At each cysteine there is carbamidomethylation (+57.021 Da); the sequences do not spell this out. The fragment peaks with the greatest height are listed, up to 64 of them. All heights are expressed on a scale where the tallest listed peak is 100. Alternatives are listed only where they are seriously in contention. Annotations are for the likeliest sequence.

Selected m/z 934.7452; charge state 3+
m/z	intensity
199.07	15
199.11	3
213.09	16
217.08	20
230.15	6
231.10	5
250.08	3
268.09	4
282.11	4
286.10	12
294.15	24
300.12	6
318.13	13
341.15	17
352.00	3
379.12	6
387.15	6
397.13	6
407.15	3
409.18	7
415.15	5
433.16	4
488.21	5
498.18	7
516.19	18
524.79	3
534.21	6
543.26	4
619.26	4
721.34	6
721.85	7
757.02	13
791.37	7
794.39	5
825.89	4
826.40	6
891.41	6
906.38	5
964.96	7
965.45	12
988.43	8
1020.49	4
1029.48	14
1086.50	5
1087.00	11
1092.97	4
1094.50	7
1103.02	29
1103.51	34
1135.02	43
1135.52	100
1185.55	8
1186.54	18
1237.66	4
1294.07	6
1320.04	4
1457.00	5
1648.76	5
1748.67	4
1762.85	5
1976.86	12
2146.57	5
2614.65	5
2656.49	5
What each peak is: [(199.07, "b2-H2O"), (217.08, "b2"), (230.15, "y2-CH4SO"), (286.10, "b3-H2O"), (294.15, "y2"), (300.12, "SET-H2O internal"), (318.13, "SET internal"), (341.15, "PDQ internal"), (409.18, "y3"), (415.15, "b4-H2O"), (433.16, "b4"), (488.21, "PDQF internal"), (516.19, "b5-H2O"), (534.21, "b5"), (619.26, "PDQFM internal"), (825.89, "y14²⁺"), (891.41, "y15²⁺"), (964.96, "y16²⁺"), (965.45, "y16²⁺ M+1"), (1086.50, "y18²⁺"), (1087.00, "y18²⁺ M+1"), (1103.02, "y19-CH4SO²⁺"), (1135.02, "y19²⁺"), (1135.52, "y19²⁺ M+1"), (1185.55, "y20²⁺"), (1320.04, "b23-NH3²⁺")]
Top candidate: ESSETPDQFMTADETRNLQNVDM[+15.9949]K (confidence 90%)
Modified residues: oxidation on M23 | Chemical formula: C113H180N32O47S2 | Intensity explained: 59% | Backbone bonds with an ion: 9 of 23 | Order taken from the database: E1-S2, S3-E4, D7-Q8, T11-V21, M23-K24

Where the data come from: The sample was taken from Homo sapiens. Recorded for this sample: strain: U2OS; treatment: hydroxyurea; time: 2 h; extract: His10-SUMO-2 conjugate purification (denaturing). The peptides come from proteins digested with trypsin. Fragment ions were generated by HCD.